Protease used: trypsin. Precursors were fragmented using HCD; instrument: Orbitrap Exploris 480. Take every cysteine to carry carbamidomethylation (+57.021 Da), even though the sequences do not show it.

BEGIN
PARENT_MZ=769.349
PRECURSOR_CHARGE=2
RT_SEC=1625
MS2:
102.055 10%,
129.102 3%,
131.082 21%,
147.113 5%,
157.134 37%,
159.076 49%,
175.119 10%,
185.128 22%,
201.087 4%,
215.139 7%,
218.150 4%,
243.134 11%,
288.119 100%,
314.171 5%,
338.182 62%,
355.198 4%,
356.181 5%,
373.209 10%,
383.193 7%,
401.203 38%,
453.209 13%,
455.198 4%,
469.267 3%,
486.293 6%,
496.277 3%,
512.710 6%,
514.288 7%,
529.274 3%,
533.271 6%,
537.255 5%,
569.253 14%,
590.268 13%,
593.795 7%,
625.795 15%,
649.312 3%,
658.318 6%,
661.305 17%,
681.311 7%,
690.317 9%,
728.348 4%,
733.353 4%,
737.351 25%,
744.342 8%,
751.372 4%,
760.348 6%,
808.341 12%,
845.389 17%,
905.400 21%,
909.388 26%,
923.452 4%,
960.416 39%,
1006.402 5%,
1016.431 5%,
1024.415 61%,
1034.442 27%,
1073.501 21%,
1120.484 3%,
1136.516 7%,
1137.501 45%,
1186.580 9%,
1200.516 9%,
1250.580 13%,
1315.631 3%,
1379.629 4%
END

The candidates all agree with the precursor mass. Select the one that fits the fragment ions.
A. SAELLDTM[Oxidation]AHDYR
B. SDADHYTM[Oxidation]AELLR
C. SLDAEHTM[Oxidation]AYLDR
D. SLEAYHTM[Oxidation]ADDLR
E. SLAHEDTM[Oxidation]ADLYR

SAELLDTM[Oxidation]AHDYR, choice A. The matched b and y ions number 21 for A, 1 for B, 1 for C, 4 for D and 3 for E.

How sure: secure
Annotated peaks:
| m/z | ion |
|---|---|
| 175.12 | y1 |
| 338.18 | y2 |
| 453.21 | y3 |
| 590.27 | y4 |
| 661.31 | y5 |
| 808.34 | y6 |
| 909.39 | y7 |
| 455.20 | y7++ |
| 1024.42 | y8 |
| 512.71 | y8++ |
| 1137.50 | y9 |
| 569.25 | y9++ |
| 1250.58 | y10 |
| 625.80 | y10++ |
| 1379.63 | y11 |
| 690.32 | y11++ |
| 159.08 | b2 |
| 288.12 | b3 |
| 401.20 | b4 |
| 514.29 | b5 |
| 1200.52 | b11 |
| 744.34 | y6-CH4SO |
| 845.39 | y7-CH4SO |
| 960.42 | y8-CH4SO |
| 1006.40 | y8-H2O |
| 1073.50 | y9-CH4SO |
| 537.26 | y9-CH4SO++ |
| 1186.58 | y10-CH4SO |
| 593.80 | y10-CH4SO++ |
| 1315.63 | y11-CH4SO |
| 658.32 | y11-CH4SO++ |
| 681.31 | y11-H2O++ |
| 383.19 | b4-H2O |
| 496.28 | b5-H2O |
| 1136.52 | b11-CH4SO |
| 131.08 | a2 |
| 373.21 | a4 |
| 486.29 | a5 |
| 737.35 | prec-CH4SO++ |
| 760.35 | prec-H2O++ |
| 201.09 | int AE |
| 215.14 | int EL-CO |
| 243.13 | int EL |
| 314.17 | int AEL |
| 102.06 | immonium E |